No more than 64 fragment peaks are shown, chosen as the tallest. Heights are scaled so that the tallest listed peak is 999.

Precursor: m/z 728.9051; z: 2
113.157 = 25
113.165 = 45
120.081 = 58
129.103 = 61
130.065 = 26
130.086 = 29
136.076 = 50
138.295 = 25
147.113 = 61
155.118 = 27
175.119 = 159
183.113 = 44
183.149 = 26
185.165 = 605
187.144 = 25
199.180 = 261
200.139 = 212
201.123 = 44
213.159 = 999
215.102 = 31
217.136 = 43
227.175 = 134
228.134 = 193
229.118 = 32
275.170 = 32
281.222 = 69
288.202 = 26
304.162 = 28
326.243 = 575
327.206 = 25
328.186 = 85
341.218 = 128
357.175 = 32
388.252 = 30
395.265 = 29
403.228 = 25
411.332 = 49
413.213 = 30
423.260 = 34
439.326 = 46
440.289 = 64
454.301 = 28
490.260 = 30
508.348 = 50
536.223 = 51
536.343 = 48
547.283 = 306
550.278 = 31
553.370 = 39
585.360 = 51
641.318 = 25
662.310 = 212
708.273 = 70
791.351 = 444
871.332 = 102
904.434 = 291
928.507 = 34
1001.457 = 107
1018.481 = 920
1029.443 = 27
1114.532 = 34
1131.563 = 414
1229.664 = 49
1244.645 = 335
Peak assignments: 175.119 [y1], 304.162 [y2], 403.228 [y3], 490.260 [y4], 547.283 [y5], 662.310 [y6], 791.351 [y7], 904.434 [y8], 1018.481 [y9], 1131.563 [y10], 1244.645 [y11], 213.159 [b2], 326.243 [b3], 439.326 [b4], 553.370 [b5], 1001.457 [y9-NH3], 1114.532 [y10-NH3], 536.343 [b5-NH3], 185.165 [a2], 411.332 [a4], 199.180 [int. LI-CO], 200.139 [int. IN-CO], 201.123 [int. VE-CO], 227.175 [int. LI], 228.134 [int. IN], 229.118 [int. VE], 341.218 [int. LIN], 357.175 [int. NLE], 440.289 [int. VLIN], 454.301 [int. LINL]
Peptide candidates:
1. LVLINLEDGSVER 99%
Theoretical neutral mass: 1455.7933 Da | Mass error: +1.6 ppm | Bonds covered: 11 of 12 | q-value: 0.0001 | Precursor neutral mass: 1455.796 Da | Order not fixed by the main ion series: L1-V2

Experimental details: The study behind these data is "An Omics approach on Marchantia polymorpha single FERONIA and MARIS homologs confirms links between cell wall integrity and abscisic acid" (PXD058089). Material from Marchantia polymorpha was analysed. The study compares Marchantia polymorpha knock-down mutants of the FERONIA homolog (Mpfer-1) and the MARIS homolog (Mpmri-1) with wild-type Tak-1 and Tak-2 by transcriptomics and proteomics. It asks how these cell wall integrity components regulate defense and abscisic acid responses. Conditions of this sample: run type: fraction series; material: thallus with rhizoids; pooled conditions: Tak-1, Tak-2, Mpfer-1, Mpmri-1; extract: strong cation exchange fractionation; fraction: SCX fraction 5. The peptides come from proteins digested with trypsin. The instrument in this experiment was Q Exactive Plus; ions were fragmented by HCD.